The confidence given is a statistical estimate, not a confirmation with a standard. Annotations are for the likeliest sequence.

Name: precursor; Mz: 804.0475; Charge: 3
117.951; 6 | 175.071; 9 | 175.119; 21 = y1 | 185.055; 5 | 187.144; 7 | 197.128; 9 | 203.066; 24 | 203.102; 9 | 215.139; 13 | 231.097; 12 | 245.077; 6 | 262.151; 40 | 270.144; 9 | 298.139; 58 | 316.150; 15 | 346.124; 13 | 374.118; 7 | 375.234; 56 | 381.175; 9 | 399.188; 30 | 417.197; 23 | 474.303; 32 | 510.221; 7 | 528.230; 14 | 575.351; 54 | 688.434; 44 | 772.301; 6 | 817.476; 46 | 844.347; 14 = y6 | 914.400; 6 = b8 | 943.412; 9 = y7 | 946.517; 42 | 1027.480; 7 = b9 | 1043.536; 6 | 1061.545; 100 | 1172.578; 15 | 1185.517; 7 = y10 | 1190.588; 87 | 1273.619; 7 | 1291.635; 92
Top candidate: QYAEHADVIVVGNAVYEDFDR (probable)
Molecular formula: C107H156N28O36; Theoretical neutral mass: 2409.1237 Da; Mass error: -1.3 ppm; Matched intensity: 6%; From protein: Heptaprenylglyceryl phosphate synthase (pcrB, O34790); Observed mass: 2409.121 Da
Likely co-fragmented peptide: DSLTEDEELTVLSR/2 at m/z 803.89, with b2 203.066, y2 262.151, b3 316.150, y3 375.234, b4 417.197, y4 474.303, y5 575.351, y6 688.434, y7 817.476, y8 946.517, y9 1061.545, y10 1190.588, y11 1291.635

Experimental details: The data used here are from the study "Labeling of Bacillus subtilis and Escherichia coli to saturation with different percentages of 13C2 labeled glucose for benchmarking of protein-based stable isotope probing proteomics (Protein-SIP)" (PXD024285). Organisms in this study: Escherichia coli and Bacillus subtilis subsp. subtilis 6051-HGW. The sample: strain: ATCC 6051; material: cells; medium: Bacillus minimal medium with glucose; treatment: glucose-2-13C labeling; dose: 0% 13C2 glucose (natural abundance). The digestion used trypsin. Peptides were fragmented with HCD and the spectra were recorded on Q Exactive Plus.